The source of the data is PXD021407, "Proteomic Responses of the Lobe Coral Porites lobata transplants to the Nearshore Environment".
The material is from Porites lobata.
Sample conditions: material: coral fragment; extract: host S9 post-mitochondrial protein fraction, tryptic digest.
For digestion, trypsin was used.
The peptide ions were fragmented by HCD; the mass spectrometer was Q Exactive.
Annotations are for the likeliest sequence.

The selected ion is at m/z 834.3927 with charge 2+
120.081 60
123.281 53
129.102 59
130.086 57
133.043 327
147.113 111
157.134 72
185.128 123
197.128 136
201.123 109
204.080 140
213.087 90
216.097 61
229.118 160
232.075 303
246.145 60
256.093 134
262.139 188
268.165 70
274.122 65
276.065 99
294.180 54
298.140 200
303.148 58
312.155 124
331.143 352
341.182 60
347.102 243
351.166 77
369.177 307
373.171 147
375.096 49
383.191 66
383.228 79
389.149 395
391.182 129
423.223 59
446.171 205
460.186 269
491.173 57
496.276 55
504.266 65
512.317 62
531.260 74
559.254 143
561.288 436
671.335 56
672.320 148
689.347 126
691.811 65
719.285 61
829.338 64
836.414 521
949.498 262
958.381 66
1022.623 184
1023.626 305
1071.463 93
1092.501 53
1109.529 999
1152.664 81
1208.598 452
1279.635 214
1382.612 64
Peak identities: 147.113 -> y1 +K, 262.139 -> y2 +D, 391.182 -> y3 +E, 504.266 -> y4 +L, 561.288 -> y5 +G, 689.347 -> y6 +Q, 836.414 -> y7 +F, 949.498 -> y8 +I, 1109.529 -> y9 +C(cam), 1208.598 -> y10 +V, 1279.635 -> y11 +A, 229.118 -> b2 +LD, 389.149 -> b3 +C(cam), 460.186 -> b4 +A, 559.254 -> b5 +V, 719.285 -> b6 +C(cam), 129.102 -> y1-H2O, 130.086 -> y1-NH3, 373.171 -> y3-H2O, 671.335 -> y6-H2O, 672.320 -> y6-NH3, 1092.501 -> y9-NH3, 201.123 -> a2, 531.260 -> a5, 204.080 -> int(C(cam)A-CO), 232.075 -> int(C(cam)A), 274.122 -> int(C(cam)I), 276.065 -> int(DC(cam)), 331.143 -> int(C(cam)AV), 347.102 -> int(DC(cam)A), 446.171 -> int(DC(cam)AV), 491.173 -> int(C(cam)AVC(cam)), 120.081 -> Imm-F, 133.043 -> Imm-C(cam)
Match: LDC(cam)AVC(cam)IFQGLEDK, very high
Mods: carbamidomethylation on C3 and carbamidomethylation on C6
Elemental formula: C71H114N18O24S2
Mass error: +0.8 ppm
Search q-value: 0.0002
Residues the ladder does not order: L1-D2